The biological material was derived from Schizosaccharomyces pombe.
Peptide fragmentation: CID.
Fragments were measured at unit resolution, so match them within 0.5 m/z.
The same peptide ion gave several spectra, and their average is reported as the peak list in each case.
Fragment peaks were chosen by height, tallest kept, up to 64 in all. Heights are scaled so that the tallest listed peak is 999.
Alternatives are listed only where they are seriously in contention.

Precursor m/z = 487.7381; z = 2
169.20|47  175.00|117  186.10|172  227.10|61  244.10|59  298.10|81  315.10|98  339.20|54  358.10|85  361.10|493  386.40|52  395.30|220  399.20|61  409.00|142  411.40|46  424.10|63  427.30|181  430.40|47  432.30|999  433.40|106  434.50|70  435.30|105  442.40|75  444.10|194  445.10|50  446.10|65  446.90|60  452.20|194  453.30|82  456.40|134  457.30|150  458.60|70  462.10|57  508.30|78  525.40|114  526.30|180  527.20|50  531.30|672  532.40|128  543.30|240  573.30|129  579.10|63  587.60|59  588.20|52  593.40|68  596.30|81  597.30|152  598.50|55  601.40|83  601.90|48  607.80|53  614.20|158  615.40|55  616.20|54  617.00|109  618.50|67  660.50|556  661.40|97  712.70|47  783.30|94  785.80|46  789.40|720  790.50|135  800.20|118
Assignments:
- y1, 175.00
- y2, 361.10
- y3, 432.30
- y4, 531.30
- y5, 660.50
- y6, 789.40
- y6++, 395.30
- y7++, 452.20
- b2, 186.10
- b3, 315.10
- b4, 444.10
- b5, 543.30
- b6, 614.20
- b7, 800.20
- b2-NH3, 169.20
- b3-NH3, 298.10
- b5-NH3, 526.30
- b6-H2O, 596.30
- b6-NH3, 597.30
- b7-NH3, 783.30
- y3 isotope, 433.40
- b4 isotope, 445.10
- b5-NH3 isotope, 527.20
- y4 isotope, 532.40
- y5 isotope, 661.40
- y6 isotope, 790.50
Proposed peptide: ANEEVAWR (very high)
Calculated mass: 973.4617 Da
Backbone bonds with an ion: 7 of 7
Organism: Schizosaccharomyces pombe
Order taken from the database: none